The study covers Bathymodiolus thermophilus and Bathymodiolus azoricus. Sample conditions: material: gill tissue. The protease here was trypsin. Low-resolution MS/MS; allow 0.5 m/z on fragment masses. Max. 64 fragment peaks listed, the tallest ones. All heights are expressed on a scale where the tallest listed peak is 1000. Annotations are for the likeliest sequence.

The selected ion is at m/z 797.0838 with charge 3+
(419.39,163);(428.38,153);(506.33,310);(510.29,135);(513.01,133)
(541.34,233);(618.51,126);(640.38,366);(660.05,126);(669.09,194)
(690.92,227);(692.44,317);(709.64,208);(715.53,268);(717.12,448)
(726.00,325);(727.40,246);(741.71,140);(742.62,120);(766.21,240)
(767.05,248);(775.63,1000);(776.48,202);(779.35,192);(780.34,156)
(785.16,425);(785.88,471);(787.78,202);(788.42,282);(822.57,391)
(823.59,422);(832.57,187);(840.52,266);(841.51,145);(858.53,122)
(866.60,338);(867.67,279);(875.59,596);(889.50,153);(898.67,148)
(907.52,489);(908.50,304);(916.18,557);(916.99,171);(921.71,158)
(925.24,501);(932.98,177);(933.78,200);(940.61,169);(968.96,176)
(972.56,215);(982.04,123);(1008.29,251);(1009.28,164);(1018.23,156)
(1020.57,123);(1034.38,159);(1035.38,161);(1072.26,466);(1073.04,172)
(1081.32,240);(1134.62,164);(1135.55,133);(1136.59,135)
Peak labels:
mz,ion
419.39,y4
506.33,y5
541.34,b5
618.51,y11^2+
640.38,b6
669.09,y12^2+
692.44,y6
726.00,y13^2+
727.40,b7
775.63,y14^2+
840.52,b8
841.51,b8 M+1
875.59,y16^2+
889.50,y8-H2O
907.52,y8
908.50,y8 M+1
925.24,y17^2+
1020.57,y9
1081.32,y20^2+
1134.62,y10
1135.55,y10 M+1
Interpretation: VEQAIVSIVNTTNLNTWSNTGK
Confidence: almost certain, 99%
Chemical formula: C103H169N29O36
Matched intensity: 39%
Bond coverage: 14 of 21
Order taken from the database: V1-E2, Q3-I5, N15-T16, N19-K22